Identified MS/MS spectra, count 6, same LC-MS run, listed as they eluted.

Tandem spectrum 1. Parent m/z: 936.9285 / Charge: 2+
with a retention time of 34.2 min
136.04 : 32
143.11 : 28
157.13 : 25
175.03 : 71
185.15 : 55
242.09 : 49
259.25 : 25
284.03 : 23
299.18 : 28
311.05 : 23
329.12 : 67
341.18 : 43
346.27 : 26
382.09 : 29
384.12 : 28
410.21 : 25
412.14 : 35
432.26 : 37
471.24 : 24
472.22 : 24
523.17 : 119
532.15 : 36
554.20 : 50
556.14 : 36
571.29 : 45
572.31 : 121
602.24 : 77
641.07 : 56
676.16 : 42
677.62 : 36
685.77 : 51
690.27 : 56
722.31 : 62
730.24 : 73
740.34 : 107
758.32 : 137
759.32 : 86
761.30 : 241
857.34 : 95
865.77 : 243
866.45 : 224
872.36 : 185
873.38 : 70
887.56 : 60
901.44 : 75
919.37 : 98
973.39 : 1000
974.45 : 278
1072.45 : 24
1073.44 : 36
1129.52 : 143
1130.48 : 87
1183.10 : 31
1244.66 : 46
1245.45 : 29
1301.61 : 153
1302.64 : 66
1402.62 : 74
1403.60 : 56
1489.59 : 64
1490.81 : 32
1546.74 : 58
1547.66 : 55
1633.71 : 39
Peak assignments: 175.03: y1 +R | 532.15: y4 +GNW | 690.27: y6 +GT | 761.30: y7 +A | 973.39: y9 +PD | 1072.45: y10 +V | 1129.52: y11 +G | 1244.66: y12 +D | 1301.61: y13 +G | 1402.62: y14 +T | 1489.59: y15 +S | 1546.74: y16 +G | 1633.71: y17 +S | 865.77: y18 2+ +P | 901.44: y19 2+ +A | 143.11: b2 +AA | 384.12: b5 +PSG | 471.24: b6 +S | 572.31: b7 +T | 157.13: y1-H2O | 554.20: b7-H2O | 299.18: a4 | 872.36: a11 | 857.34: y18-H2O 2+ or y18-NH3 2+ | 974.45: y9 isotope | 1130.48: y11 isotope | 1302.64: y13 isotope | 1403.60: y14 isotope | 1547.66: y16 isotope
Matches: {"AAPSGSTGDGVPDAGTGNWR": 0.99}
Intensity explained: 63%
Cleavages seen: 15 of 19
Residues the ladder does not order: P12-D13, G15-T16, G17-W19

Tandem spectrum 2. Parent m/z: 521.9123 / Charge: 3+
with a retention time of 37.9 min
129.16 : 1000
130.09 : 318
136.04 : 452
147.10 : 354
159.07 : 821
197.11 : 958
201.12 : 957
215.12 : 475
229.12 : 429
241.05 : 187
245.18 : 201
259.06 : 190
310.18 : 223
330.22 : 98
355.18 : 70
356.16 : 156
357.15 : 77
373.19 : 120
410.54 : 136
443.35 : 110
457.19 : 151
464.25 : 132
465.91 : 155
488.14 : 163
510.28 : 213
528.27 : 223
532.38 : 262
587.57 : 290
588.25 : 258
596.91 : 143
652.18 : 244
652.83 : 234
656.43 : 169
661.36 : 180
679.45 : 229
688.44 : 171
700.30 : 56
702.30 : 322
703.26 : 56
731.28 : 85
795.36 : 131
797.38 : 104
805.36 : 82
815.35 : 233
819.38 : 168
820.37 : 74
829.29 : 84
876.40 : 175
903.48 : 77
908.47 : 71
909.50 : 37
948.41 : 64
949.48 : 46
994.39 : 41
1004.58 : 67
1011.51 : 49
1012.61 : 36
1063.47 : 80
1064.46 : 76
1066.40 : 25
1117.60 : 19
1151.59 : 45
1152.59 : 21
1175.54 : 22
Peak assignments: 147.10: y1 +K | 310.18: y2 +Y | 457.19: y3 +F | 229.12: y3 2+ | 528.27: y4 +A | 656.43: y5 +K | 819.38: y6 +Y | 410.54: y6 2+ | 948.41: y7 +E | 1063.47: y8 +D | 532.38: y8 2+ | 596.91: y9 2+ +E | 661.36: y10 2+ +E | 373.19: b6 2+ | 908.47: b7 +Y | 129.16: y1-H2O | 465.91: y7-H2O 2+ | 1175.54: y9-NH3 | 700.30: b11-H2O 2+ | 215.12: a2 | 136.04: Y immonium | 820.37: y6 isotope | 909.50: b7 isotope | 949.48: y7 isotope
Matches: {"EIEEDEYKAFYK": 0.99}
Intensity explained: 39%
Cleavages seen: 10 of 11
Residues the ladder does not order: E1-I2

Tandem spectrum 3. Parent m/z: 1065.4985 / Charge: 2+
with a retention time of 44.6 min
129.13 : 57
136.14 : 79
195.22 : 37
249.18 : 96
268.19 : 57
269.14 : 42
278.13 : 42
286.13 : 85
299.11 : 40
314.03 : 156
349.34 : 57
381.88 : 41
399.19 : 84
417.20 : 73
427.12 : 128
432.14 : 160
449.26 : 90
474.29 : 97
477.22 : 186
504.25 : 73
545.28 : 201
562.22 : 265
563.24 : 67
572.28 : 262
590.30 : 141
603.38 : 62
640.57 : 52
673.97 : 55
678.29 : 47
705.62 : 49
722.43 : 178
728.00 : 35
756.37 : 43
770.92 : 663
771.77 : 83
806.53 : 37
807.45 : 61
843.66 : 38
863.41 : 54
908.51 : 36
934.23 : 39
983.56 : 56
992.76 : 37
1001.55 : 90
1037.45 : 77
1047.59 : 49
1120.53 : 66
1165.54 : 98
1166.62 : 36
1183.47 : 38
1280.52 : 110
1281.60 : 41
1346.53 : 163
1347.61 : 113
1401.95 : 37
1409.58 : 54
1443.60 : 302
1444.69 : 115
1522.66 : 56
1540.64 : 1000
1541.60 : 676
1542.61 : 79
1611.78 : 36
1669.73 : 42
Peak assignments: 504.25: y4 | 1346.53: y12 | 673.97: y12 2+ | 1443.60: y13 +P | 722.43: y13 2+ | 1540.64: y14 +P | 770.92: y14 2+ | 1611.78: y15 +A | 806.53: y15 2+ | 590.30: b7 | 1522.66: y14-H2O | 572.28: b7-H2O | 249.18: a2 | 562.22: a7 | 756.37: a9 | 136.14: Y immonium | 1347.61: y12 isotope | 1444.69: y13 isotope | 1541.60: y14 isotope
Matches: {"LYGGAGAPPPEGAEETEKDEL": 0.90}
Intensity explained: 58%
Cleavages seen: 5 of 20
Residues the ladder does not order: L1-G6, P10-E17, K18-L21

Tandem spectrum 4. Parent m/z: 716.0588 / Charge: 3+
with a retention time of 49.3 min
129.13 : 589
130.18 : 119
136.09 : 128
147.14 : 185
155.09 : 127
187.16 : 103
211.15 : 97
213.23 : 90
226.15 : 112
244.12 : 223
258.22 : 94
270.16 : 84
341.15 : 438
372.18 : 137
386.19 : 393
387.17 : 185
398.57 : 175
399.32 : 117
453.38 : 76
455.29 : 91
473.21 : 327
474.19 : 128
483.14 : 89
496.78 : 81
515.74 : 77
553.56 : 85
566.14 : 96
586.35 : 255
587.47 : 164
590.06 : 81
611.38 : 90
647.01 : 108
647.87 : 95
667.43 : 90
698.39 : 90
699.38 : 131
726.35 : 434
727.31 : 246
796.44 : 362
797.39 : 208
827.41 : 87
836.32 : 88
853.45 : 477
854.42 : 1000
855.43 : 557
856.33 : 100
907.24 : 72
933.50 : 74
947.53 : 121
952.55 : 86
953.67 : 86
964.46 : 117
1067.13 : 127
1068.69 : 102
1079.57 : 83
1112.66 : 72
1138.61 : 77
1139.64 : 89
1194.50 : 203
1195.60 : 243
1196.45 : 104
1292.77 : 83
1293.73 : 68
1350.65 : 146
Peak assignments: 147.14: y1 +K | 386.19: y4 +PAA | 473.21: y5 +S | 586.35: y6 +I | 699.38: y7 +L | 796.44: y8 +P | 853.45: y9 +G | 952.55: y10 +V | 1138.61: y12 +AD | 1195.60: y13 +G | 1292.77: y14 +P | 647.01: y14 2+ | 270.16: b2 +LR | 483.14: b4 +VN | 611.38: b6 +AG | 726.35: b7 +D | 854.42: b8 +Q | 1079.57: b11 +PGA | 1194.50: b12 +D | 1350.65: b14 +VG | 129.13: y1-H2O | 933.50: b9-H2O | 341.15: a3 | 698.39: a7 | 455.29: a4 or y5-H2O | 474.19: y5 isotope | 727.31: b7 isotope | 797.39: y8 isotope | 855.43: b8 isotope | 1196.45: y13 isotope
Matches: {"LRVNAGDQPGADVGPLISPAAK": 0.99}
Intensity explained: 67%
Cleavages seen: 16 of 21
Residues the ladder does not order: L1-R2, V3-N4, A5-G6, P19-A21

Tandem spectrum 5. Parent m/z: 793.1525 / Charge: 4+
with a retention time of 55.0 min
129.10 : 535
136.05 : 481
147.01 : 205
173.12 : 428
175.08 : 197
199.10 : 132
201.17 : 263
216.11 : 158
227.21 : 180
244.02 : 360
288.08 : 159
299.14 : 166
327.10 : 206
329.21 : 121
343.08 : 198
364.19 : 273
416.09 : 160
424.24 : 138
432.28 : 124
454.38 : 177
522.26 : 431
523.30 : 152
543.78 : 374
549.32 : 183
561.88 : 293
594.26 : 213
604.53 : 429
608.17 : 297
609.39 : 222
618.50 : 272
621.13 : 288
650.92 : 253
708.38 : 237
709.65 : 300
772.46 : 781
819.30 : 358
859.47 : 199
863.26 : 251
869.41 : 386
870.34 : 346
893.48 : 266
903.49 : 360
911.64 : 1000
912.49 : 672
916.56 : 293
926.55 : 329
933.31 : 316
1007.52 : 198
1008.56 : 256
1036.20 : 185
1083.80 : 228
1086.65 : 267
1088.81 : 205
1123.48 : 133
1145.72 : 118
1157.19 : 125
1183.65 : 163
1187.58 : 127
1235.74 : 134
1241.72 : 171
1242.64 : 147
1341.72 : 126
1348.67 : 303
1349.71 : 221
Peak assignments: 147.01: y1 +K | 522.26: y4 +PFM | 454.38: y8 2+ | 1183.65: y10 +FE | 863.26: y15 2+ | 911.64: y16 2+ +P | 608.17: y16 3+ | 175.08: b2 +SS | 416.09: b4 +QL | 561.88: b11 2+ | 1235.74: b12 +I | 618.50: b12 2+ | 1348.67: b13 +L | 129.10: y1-H2O | 523.30: y4 isotope | 1349.71: b13 isotope
Matches: {"SSQLFNGHGGHILPPTQSQFEIGSKPFMK": 0.90}
Intensity explained: 28%
Cleavages seen: 10 of 28
Residues the ladder does not order: Q3-L4, F5-H11, P15-Q19, F20-E21, I22-K25, P26-M28

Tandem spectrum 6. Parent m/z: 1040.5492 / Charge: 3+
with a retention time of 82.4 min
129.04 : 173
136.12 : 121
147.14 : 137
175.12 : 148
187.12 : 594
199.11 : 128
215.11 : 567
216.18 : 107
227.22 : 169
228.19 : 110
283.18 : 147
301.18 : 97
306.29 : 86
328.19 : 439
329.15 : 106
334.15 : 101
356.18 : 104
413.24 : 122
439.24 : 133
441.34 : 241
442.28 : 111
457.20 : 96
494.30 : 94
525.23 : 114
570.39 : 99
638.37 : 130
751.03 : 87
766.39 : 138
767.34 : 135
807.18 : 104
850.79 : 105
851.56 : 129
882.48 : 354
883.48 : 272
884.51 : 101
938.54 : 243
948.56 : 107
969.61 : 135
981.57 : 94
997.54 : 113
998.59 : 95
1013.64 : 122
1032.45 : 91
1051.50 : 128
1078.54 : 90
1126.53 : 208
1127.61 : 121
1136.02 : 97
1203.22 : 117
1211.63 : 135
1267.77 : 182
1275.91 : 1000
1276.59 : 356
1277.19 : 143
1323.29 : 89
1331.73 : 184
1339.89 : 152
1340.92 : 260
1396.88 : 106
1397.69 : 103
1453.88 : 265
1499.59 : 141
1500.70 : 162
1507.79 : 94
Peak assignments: 147.14: y1 +K | 494.30: y4 +TFV | 882.48: y7 +PYK | 997.54: y8 +D | 1126.53: y9 +E | 1499.59: y13 | 807.18: y14 2+ +I | 638.37: y17 3+ +QGD | 1013.64: y18 2+ +L | 1275.91: y23 2+ | 850.79: y23 3+ | 1396.88: y25 2+ +LE | 215.11: b2 +TI | 328.19: b3 +I | 441.34: b4 +L | 570.39: b5 +E | 981.57: b9 | 1507.79: b14 | 129.04: y1-H2O | 187.12: a2 | 413.24: a4 | 136.12: Y immonium | 1127.61: y9 isotope
Matches: {"TIILEPGKEILQGDIGCNVEDPYKTFVK": 0.99}
Intensity explained: 48%
Cleavages seen: 14 of 27
Residues the ladder does not order: T1-I2, P6-E9, Q12-D14, G16-V19, P22-K24, T25-V27

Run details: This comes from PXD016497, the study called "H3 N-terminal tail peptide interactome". This sample is of Xenopus laevis origin. Sample conditions: material: egg extract; extract: biotinylated H3.3 N-terminal tail peptide pull-down, streptavidin beads. Proteins were proteolysed with trypsin. Instrument used: Orbitrap Fusion. Fragmentation used: HCD. Fragments were measured at unit resolution, so match them within 0.5 m/z.